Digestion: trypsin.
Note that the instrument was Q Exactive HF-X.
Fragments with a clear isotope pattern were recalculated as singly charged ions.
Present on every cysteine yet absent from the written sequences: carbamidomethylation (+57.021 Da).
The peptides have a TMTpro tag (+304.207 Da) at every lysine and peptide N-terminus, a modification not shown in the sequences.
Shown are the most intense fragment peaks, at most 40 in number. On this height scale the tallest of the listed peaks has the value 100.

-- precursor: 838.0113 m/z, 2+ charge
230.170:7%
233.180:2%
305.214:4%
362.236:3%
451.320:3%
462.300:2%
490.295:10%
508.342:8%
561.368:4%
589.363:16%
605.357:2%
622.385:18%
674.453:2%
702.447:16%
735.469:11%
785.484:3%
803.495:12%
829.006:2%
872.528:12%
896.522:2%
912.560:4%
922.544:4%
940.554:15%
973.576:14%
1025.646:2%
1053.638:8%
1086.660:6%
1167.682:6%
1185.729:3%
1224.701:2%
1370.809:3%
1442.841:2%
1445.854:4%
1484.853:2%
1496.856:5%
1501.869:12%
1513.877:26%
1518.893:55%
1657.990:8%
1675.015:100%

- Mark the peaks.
  451.320 is y1 +K, 508.342 is y2 +G, 622.385 is y3 +N, 735.469 is y4 +I, 872.528 is y5 +H, 973.576 is y6 +T, 1086.660 is y7 +I, 1185.729 is y8 +V, 362.236 is b1 +G, 490.295 is b2 +Q, 589.363 is b3 +V, 702.447 is b4 +I, 803.495 is b5 +T, 940.554 is b6 +H, 1053.638 is b7 +I, 1167.682 is b8 +N, 1224.701 is b9 +G, 605.357 is y3-NH3, 785.484 is b5-H2O, 922.544 is b6-H2O, 462.300 is a2, 561.368 is a3, 674.453 is a4, 912.560 is a6, 1025.646 is a7, 829.006 is prec-H2O²⁺, 1675.015 is prec, 305.214 is intact tag

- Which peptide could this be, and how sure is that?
  GQVITHINGK (high)

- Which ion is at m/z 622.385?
  m/z 622.385 is identified as y3, representing the last 3 residues (NGK), charge 1+.